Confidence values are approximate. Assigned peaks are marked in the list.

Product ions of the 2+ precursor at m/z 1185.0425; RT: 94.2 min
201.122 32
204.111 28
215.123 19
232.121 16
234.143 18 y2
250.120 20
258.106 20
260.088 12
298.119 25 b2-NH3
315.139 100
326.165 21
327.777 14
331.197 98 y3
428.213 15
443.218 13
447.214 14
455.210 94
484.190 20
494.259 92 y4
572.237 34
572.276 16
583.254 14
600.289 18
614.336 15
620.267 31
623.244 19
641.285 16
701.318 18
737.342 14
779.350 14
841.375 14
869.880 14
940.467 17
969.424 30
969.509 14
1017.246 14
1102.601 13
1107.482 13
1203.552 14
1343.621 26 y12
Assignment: WQPDIEWAEQFSGAVMYPSK
Posterior probability: 60%
Alternatives: nothing close

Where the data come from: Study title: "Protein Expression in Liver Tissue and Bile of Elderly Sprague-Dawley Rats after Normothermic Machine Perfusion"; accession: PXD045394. In terms of species, the sample is from Rattus norvegicus. Experimental condition: strain: Sprague-Dawley; material: liver tissue. The protein sample was treated with trypsin for digestion. Data acquired on impact II.